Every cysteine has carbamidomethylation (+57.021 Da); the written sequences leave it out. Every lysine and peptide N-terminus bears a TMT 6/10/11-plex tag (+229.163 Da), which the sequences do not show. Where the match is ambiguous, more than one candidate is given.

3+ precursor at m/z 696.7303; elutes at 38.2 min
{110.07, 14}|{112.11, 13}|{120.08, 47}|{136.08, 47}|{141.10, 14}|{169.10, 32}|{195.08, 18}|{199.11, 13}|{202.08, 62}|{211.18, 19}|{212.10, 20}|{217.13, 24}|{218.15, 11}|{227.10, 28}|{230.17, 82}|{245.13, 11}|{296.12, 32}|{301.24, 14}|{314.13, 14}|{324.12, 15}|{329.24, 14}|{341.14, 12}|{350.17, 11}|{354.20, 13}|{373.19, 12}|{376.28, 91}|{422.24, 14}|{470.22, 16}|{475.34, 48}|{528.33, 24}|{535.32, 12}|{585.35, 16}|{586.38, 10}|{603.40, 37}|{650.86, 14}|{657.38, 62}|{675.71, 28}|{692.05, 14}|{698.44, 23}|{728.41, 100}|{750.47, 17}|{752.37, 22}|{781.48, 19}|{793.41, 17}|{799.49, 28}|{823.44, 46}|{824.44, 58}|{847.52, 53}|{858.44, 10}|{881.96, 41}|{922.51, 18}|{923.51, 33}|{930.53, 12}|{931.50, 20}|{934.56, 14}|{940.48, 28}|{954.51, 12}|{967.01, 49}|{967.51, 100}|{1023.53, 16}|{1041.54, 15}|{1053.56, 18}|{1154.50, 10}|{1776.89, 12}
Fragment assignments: [(376.28, "y1+ +K"), (475.34, "y2+ +V"), (603.40, "y3+ +Q"), (750.47, "y4+ +F"), (847.52, "y5+ +P"), (934.56, "y6+ +S"), (528.33, "b3+ +NAL"), (657.38, "b4+ +E"), (728.41, "b5+ +A"), (954.51, "b7+ +PE"), (1041.54, "b8+ +S"), (586.38, "y3-NH3+"), (1023.53, "b8-H2O+"), (296.12, "int. PES-H2O"), (314.13, "int. PES"), (373.19, "int. PFQ"), (120.08, "Imm-F"), (230.17, "whole tag")]
First choice: NALEAPESLSPFQVK, probability 99%
Mods: only the fixed ones
Monoisotopic mass: 2087.1669 Da
Precursor error: +1.1 ppm
Share of listed intensity explained: 39%
Backbone bonds with an ion: 11 of 14
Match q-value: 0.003
Stretches of unproven order: N1-L3, P6-E7

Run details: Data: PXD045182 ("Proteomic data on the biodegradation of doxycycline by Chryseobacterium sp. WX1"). Sample: Chryseobacterium sp. P567. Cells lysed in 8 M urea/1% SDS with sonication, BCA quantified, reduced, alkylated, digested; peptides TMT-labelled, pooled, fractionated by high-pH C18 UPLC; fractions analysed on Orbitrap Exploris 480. Sample details: strain: WX1; material: cells; time: 24 h; medium: doxycycline degradation medium. Protease: trypsin. Instrument used: Orbitrap Exploris 480. Fragmentation used: HCD.